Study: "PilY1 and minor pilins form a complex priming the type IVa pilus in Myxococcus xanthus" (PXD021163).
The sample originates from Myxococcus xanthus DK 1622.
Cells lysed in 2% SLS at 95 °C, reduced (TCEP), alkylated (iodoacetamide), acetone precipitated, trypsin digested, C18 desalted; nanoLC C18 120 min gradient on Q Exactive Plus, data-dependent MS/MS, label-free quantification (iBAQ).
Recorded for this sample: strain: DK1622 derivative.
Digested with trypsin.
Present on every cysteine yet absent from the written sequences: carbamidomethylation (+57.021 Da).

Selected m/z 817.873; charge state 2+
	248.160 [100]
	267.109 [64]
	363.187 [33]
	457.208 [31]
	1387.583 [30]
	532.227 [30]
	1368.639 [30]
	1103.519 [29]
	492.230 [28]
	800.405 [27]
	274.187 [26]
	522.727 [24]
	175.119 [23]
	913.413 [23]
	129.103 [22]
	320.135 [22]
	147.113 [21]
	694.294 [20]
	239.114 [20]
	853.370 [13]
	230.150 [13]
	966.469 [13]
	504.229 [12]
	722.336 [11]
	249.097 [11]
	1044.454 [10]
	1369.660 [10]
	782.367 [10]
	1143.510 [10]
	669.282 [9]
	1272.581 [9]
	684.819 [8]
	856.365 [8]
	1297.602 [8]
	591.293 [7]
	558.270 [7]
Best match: HEAGHHLMMVEDTK
Match confidence: 99%
Runners-up: none
Modifications: none | Elemental formula: C68H107N21O22S2 | Share of listed intensity explained: 86% | Bonds covered: 11 of 13 | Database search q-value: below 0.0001 | Organism: Myxococcus xanthus | Observed mass: 1633.731 Da
Fragment ions:
147.113 → y1+ +K
248.160 → y2+ +T
363.187 → y3+ +D
492.230 → y4+ +E
591.293 → y5+ +V
722.336 → y6+ +M
853.370 → y7+ +M
966.469 → y8+ +L
1103.519 → y9+ +H
1297.602 → y11+ +GH
1368.639 → y12+ +A
684.819 → y12++
267.109 → b2+ +HE
532.227 → b5+ +AGH
669.282 → b6+ +H
782.367 → b7+ +L
913.413 → b8+ +M
457.208 → b8++
1044.454 → b9+ +M
522.727 → b9++
1143.510 → b10+ +V
1387.583 → b12+ +ED
694.294 → b12++
129.103 → y1-H2O+
230.150 → y2-H2O+
249.097 → b2-H2O+
320.135 → b3-H2O+
239.114 → a2+
504.229 → a5+